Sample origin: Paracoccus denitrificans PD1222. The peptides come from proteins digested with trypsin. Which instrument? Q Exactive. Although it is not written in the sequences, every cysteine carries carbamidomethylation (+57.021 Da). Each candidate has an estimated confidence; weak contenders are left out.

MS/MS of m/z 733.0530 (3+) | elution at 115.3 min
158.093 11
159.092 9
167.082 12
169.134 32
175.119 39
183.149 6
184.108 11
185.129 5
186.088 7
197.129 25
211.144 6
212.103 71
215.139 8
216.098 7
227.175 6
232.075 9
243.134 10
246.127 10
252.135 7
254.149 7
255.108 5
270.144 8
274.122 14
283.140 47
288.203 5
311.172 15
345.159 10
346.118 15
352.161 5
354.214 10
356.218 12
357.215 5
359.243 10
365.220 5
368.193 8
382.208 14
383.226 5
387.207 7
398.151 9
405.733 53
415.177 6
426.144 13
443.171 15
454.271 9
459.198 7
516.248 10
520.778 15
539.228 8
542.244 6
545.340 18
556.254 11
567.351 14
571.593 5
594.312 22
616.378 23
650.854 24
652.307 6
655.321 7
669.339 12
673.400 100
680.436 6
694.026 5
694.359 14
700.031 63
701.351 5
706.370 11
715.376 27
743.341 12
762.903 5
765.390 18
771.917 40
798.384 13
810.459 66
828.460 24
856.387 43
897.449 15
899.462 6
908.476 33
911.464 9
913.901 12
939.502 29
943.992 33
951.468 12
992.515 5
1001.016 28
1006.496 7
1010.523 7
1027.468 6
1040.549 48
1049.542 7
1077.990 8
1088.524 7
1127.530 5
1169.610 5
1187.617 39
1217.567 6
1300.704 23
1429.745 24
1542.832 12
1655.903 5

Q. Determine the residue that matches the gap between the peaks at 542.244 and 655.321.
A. Difference 113.077, in line with leucine or isoleucine (L/I) (residue mass 113.084).

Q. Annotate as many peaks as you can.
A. y1-NH3 (158.09); a2 (169.13); y1 (175.12); int. PN-CO (184.11); int. NA (186.09); b2 (197.13); int. PN (212.10); int. LE-CO (215.14); int. AGS (216.10); int. LL (227.18); int. AC (232.08); int. LE (243.13); int. CL-CO (246.13); int. CL (274.12); int. PNA (283.14); y2 (288.20); b3 (311.17); int. ACL (345.16); int. NAC (346.12); a4 (354.21); int. LLE (356.22); b4 (382.21); int. CLL (387.21); y8^2 (405.73); int. PNAC (443.17); int. CLLE (516.25); y10^2 (520.78); b5 (542.24); y5 (545.34); int. PNACL (556.25); y11^2 (594.31); y6 (616.38); y12^2 (650.85); b6 (655.32); int. PNACLL (669.34); y7 (673.40); y19^3 (700.03); y13-H2O^2 (706.37); y13^2 (715.38); y14^2 (771.92); y8 (810.46); y15^2 (828.46); b8 (897.45); y16-H2O^2 (899.46); y16^2 (908.48); y9 (939.50); y17^2 (943.99); b9-H2O (992.52); y18^2 (1001.02); y10 (1040.55); y19^2 (1049.54); y11-H2O (1169.61); y11 (1187.62); y12 (1300.70); y13 (1429.75); y14 (1542.83); y15 (1655.90)

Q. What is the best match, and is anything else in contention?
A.
  VPNACLLELFTEHGAGSLIR (confident, 99%)